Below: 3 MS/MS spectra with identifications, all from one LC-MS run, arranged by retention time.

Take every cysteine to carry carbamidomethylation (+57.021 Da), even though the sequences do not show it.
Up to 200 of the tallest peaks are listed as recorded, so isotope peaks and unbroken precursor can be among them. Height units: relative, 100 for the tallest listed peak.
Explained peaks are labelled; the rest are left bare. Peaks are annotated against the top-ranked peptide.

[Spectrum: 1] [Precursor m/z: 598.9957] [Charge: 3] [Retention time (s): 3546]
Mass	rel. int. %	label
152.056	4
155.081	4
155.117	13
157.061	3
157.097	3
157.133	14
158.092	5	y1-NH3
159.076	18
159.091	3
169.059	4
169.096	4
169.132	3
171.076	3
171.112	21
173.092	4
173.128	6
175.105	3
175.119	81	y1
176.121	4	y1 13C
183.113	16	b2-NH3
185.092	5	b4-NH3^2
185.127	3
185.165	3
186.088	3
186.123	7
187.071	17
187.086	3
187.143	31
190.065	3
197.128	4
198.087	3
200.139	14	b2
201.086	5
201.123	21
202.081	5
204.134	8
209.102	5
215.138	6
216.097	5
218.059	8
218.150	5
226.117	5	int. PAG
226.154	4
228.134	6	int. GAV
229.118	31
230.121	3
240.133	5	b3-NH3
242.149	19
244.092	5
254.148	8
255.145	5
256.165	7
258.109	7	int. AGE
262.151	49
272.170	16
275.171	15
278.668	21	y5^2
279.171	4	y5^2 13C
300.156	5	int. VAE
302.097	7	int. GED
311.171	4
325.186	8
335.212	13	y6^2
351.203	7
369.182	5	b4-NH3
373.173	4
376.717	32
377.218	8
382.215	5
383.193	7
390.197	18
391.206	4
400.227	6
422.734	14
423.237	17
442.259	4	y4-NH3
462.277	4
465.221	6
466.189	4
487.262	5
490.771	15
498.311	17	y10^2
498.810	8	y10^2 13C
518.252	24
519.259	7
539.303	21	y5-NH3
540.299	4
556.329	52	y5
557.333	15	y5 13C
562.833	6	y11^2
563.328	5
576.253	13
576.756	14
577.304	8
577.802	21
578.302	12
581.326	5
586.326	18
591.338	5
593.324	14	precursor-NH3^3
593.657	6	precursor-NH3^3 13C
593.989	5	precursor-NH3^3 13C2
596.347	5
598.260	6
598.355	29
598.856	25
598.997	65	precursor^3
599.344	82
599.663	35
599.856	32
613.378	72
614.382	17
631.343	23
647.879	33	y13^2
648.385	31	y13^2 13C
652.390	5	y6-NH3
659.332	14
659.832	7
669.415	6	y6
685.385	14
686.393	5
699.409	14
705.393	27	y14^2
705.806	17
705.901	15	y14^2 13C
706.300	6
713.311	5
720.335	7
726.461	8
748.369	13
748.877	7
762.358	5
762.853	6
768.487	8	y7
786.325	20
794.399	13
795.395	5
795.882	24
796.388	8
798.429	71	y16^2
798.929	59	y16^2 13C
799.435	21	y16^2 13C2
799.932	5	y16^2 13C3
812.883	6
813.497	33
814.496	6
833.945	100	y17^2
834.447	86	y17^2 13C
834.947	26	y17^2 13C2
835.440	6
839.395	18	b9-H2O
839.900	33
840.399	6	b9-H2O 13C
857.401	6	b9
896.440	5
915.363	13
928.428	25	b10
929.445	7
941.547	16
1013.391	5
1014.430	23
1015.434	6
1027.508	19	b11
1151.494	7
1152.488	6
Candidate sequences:
#1 KAGEDVAEGAVVLPAGRR (0.99)
Modified residues: none; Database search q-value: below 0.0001; From protein: Molybdopterin molybdenumtransferase (moeA, Q5LX88); Residues: 154-171; Taxon: Ruegeria pomeroyi

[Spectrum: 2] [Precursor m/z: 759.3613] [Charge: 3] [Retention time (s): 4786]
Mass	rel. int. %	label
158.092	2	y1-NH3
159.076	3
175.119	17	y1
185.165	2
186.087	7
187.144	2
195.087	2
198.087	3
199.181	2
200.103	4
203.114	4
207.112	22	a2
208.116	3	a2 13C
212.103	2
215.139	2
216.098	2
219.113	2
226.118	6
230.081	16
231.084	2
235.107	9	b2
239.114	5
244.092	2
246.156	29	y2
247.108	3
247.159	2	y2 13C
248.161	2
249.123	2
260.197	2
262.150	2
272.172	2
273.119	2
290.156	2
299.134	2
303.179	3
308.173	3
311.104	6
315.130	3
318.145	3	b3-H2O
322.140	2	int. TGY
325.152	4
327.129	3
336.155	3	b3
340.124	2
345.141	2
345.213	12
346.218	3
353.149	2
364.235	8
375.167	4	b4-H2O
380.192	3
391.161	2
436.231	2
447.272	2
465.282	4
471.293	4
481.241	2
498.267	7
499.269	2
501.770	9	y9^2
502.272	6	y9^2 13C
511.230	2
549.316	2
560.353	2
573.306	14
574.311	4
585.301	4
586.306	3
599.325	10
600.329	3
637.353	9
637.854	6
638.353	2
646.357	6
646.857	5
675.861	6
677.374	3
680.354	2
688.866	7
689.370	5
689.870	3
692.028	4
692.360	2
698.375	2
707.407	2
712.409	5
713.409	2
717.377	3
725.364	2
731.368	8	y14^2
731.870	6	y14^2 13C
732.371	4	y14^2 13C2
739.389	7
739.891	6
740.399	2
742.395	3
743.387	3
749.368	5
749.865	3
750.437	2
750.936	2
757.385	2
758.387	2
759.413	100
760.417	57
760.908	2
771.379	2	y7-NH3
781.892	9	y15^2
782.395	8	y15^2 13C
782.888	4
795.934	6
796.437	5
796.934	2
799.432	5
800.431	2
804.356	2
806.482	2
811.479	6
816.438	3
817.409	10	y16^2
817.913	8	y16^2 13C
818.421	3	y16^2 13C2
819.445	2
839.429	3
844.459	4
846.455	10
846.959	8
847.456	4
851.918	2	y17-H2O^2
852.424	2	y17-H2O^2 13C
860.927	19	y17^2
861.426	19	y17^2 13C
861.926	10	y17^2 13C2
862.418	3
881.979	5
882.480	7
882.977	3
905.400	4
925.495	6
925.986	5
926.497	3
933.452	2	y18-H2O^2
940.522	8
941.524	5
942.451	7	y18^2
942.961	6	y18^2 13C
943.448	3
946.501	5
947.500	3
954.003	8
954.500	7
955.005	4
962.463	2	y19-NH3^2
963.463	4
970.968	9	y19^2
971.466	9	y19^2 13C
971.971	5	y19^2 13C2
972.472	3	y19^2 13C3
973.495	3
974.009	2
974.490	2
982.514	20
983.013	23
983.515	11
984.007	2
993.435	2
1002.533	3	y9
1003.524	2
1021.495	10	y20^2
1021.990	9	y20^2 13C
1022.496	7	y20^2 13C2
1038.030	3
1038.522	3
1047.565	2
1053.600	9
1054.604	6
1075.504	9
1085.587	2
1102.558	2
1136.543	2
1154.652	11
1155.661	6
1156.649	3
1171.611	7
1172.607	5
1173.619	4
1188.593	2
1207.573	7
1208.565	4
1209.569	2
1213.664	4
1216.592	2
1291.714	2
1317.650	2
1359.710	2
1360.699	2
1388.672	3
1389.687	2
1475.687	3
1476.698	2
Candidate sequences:
#1 SFTGYSATGSTVDTLAAERDAR (0.99)
Modified residues: none; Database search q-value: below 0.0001; From protein: Lipoprotein, putative (SPO3433, Q5LMX9); Residues: 119-140; Taxon: Ruegeria pomeroyi
Probable co-eluting peptide: QSEPQFTLSPPER (2+), giving b2 216.10, b3 345.14, y4 498.27, y5 585.30, y7 799.43, y8 946.50, y10 1171.61

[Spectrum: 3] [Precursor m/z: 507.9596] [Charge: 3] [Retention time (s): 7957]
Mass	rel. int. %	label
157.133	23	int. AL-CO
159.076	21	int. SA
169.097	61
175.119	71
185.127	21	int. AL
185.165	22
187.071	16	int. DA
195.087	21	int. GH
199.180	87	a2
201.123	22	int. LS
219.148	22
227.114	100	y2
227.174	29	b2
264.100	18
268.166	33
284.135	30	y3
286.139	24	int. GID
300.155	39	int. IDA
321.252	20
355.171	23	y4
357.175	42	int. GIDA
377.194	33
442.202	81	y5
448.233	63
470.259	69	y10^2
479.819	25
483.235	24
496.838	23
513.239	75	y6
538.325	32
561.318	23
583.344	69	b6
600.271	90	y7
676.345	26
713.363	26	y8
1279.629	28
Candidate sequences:
#1 LLGIDALLLSASAGHA (0.99)
Modified residues: none; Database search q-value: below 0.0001; From protein: UPF0301 protein SPO0296 (SPO0296, Q5LX84); Residues: 169-184; Taxon: Ruegeria pomeroyi

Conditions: The study's record names Alteromonas macleodii and Ruegeria pomeroyi DSS-3. The peptides come from proteins digested with trypsin. Source instrument: Orbitrap Fusion.